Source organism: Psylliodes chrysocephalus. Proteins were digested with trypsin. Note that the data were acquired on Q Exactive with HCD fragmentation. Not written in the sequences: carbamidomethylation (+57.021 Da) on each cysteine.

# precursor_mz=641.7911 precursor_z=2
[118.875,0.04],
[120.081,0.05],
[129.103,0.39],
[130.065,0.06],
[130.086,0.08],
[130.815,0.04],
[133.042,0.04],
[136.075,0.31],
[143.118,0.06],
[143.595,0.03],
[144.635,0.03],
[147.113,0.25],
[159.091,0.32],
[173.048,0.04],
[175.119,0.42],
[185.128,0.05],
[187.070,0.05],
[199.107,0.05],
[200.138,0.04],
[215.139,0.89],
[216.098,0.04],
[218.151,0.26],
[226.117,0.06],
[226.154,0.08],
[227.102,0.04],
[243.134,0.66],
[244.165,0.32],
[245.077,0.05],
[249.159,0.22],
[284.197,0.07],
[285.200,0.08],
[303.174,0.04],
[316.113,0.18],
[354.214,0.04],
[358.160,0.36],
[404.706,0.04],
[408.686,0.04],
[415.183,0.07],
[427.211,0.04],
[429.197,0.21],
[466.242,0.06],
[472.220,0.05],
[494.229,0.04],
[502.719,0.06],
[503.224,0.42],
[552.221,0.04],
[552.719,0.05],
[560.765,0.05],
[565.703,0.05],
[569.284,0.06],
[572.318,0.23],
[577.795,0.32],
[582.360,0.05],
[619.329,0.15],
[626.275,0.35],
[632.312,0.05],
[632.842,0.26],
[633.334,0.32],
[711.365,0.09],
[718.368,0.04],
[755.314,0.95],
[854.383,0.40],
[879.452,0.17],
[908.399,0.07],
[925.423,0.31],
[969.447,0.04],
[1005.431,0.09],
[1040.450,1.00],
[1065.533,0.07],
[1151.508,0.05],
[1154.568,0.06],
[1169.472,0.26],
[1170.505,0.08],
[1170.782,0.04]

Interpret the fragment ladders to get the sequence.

The precursor, m/z 641.7911 with charge state 2+, has neutral mass 1281.568 Da.

From a start of water plus a proton (19.018), the y ions read from the C-terminal end:
y1 175.119: +156.101 = R
y2 303.174: +128.055 = Q
y3 466.242: +163.068 = Y
y4 626.275: +160.033 = C(+57.02)
y5 755.314: +129.039 = E
y6 854.383: +99.069 = V
y7 925.423: +71.040 = A
y8 1040.450: +115.027 = D
Remaining mass between the last y ion and MH+: 242.12 = maybe E + L/I, or K + N; order not shown

b ladder, starting at 1.007 for a proton, read from the N-terminus:
b2 243.134: +242.127 = maybe E + L/I, or K + N; order not shown
b3 358.160: +115.026 = D
b4 429.197: +71.037 = A

Reading, N- to C-terminus: <gap 242.127>DAVECYQR (unresolved stretches are given as masses).

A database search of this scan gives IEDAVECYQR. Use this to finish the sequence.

Gap 242.127 -> IE (242.127)
The whole peptide comes to 1281.566 Da, against 1281.568 measured.

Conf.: 99%
Identified fragments: immonium C(cam) (133.042), immonium Y (136.075), y1 (175.119), int(DA) (187.070), a2 (215.139), b2 (243.134), int(ED) (245.077), y2 (303.174), int(EDA) (316.113), b3 (358.160), int(EDAV) (415.183), b4 (429.197), y3 (466.242), y4 (626.275), y5 (755.314), y6 (854.383), y7-NH3 (908.399), y7 (925.423), y8 (1040.450), y9 (1169.472)